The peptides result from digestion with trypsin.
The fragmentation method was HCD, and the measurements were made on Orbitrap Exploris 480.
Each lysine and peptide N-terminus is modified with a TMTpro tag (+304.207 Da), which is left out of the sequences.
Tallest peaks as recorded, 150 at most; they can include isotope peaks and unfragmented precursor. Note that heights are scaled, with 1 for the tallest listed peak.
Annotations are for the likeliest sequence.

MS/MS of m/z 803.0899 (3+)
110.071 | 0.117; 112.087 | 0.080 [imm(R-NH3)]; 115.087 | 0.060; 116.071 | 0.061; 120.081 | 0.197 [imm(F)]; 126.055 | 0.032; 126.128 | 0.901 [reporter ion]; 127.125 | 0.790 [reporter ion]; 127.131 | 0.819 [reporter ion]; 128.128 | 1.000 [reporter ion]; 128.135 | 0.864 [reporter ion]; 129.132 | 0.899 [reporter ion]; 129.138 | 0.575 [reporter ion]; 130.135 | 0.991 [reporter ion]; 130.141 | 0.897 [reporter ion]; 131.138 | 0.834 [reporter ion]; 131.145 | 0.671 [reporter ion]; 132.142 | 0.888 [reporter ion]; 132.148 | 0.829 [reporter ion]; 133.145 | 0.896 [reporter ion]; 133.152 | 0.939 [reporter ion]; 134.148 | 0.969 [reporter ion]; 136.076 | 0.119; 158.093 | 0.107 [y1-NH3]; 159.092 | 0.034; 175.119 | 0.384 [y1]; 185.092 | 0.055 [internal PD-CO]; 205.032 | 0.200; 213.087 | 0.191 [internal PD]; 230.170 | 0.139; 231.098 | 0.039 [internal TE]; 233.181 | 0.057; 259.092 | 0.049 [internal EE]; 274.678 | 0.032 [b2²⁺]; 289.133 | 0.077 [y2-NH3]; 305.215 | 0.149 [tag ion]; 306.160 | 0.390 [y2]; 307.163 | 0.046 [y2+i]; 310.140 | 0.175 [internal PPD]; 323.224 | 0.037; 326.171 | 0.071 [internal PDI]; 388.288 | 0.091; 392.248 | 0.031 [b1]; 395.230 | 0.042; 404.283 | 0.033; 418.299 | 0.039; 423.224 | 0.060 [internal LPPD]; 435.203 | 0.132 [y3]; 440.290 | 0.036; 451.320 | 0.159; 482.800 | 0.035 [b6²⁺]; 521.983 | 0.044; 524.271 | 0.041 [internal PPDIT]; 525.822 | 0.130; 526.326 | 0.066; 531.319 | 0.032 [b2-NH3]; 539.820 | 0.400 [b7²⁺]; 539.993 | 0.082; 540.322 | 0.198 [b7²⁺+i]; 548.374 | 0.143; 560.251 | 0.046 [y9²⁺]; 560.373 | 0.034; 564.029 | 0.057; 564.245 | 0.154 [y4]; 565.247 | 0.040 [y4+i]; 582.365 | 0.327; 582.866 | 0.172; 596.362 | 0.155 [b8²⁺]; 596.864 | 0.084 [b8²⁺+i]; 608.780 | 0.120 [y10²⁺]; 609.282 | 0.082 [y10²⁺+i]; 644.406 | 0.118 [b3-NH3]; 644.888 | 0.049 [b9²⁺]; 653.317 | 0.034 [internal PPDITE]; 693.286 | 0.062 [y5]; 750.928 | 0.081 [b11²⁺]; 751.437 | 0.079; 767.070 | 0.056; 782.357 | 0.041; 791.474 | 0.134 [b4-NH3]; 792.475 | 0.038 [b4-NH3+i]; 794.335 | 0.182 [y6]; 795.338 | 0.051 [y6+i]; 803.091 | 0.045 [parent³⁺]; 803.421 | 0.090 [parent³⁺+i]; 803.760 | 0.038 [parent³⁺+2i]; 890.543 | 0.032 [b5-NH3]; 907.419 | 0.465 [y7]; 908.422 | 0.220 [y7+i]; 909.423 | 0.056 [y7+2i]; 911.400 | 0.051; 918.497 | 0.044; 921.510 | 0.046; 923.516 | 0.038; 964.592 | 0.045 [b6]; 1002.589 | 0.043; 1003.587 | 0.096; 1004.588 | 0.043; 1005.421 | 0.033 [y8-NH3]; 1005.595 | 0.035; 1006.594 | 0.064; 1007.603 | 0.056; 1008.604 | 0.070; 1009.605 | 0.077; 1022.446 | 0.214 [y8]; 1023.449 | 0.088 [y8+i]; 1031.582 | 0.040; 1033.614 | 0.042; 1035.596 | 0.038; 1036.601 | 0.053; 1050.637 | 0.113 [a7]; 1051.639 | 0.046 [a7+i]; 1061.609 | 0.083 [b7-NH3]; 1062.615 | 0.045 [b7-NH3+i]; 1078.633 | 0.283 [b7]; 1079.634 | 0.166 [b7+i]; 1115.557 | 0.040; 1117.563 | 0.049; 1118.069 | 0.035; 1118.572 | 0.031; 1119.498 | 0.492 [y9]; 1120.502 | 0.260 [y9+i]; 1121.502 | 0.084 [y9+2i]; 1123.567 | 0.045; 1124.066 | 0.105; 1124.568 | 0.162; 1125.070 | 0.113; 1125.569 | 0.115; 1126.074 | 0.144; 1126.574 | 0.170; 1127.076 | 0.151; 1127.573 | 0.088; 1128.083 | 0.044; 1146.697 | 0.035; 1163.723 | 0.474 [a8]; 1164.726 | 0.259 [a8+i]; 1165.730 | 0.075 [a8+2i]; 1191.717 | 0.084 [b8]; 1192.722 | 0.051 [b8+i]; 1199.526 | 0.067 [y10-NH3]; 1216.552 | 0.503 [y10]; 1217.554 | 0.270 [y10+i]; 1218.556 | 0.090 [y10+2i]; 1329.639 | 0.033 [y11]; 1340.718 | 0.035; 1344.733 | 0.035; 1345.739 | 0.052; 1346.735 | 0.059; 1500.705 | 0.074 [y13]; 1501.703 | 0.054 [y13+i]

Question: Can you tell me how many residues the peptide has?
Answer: A total of 18 residues.

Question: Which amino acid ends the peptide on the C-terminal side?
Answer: The residue is arginine (R).

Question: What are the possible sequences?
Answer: SRLFVGNLPPDITEEEMR (confident)

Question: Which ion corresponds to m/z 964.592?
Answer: The ion at m/z 964.592 is b6, corresponding to the first 6 residues (SRLFVG), charge 1+.

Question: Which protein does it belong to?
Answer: Non-POU domain-containing octamer-binding protein (NONO, Q15233), residues 74 to 91.

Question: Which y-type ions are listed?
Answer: y1, y2, y3, y4, y5, y6, y7, y8, y9, y10, y11 and y13.

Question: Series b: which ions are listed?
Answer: b1, b2, b6, b7, b8, b9 and b11.